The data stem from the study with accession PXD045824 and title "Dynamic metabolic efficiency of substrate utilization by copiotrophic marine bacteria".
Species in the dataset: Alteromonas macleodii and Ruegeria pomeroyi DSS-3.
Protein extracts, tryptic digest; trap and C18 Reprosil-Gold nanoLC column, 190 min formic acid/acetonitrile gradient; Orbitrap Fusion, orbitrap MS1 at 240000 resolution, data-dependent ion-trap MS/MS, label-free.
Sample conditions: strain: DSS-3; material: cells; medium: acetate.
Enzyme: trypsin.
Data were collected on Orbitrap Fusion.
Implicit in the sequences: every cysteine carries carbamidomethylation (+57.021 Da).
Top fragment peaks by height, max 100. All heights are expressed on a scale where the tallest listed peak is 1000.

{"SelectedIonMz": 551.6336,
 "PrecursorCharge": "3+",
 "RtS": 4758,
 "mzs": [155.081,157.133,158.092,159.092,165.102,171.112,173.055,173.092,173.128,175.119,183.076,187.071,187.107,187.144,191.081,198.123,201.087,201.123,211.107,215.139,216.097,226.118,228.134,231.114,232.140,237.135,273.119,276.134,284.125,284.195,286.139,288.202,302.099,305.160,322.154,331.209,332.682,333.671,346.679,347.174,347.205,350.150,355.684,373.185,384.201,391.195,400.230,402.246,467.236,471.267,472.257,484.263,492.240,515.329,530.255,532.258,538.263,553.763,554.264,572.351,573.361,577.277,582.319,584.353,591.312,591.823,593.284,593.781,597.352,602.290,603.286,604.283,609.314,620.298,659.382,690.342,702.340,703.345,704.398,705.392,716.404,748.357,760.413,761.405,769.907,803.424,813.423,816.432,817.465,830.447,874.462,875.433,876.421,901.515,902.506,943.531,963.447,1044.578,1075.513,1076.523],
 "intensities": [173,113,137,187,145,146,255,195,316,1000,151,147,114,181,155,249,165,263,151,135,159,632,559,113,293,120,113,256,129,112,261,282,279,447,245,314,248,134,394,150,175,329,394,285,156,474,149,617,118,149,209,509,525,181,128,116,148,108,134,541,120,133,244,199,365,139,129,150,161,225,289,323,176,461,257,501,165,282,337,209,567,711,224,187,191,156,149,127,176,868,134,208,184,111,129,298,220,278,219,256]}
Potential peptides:
#1 PQFVHTLNGSGLAVGR (very high, 99%)
Elemental formula: C73H117N23O21 | Precursor error: -0.3 ppm | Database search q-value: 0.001 | From protein: Serine--tRNA ligase (serS, Q5LR07) | Position in protein: 376-391 | Taxon: Ruegeria pomeroyi | Precursor neutral mass: 1651.879 Da | Order not shown by the fragments: P1-Q2
Peak assignments:
| m/z | ion |
|---|---|
| 175.12 | y_1 |
| 830.45 | y_9 |
| 226.12 | b_2 |
| 402.25 | y_4 |
| 716.40 | y_8 |
| 228.13 | int(AVG) |
| 572.35 | y_6 |
| 305.16 | b_5^2+ |
| 346.68 | b_6-H2O^2+ |
| 355.68 | b_6^2+ |
| 331.21 | y_3 |
| 943.53 | y_10 |
| 232.14 | y_2 |
| 373.19 | b_3 |
| 1044.58 | y_11 |
| 659.38 | y_7 |
| 198.12 | a_2 |
| 582.32 | y_12-H2O^2+ |
| 472.26 | b_4 |
| 705.39 | y_14-H2O^2+ |
| 769.91 | y_15-NH3^2+ |
| 515.33 | y_5 |
| 609.31 | b_5 |
| 384.20 | int(FVH) |
| 347.17 | b_6-NH3^2+ |
| 813.42 | y_9-NH3 |
| 158.09 | y_1-NH3 |
| 284.20 | int(LAV) |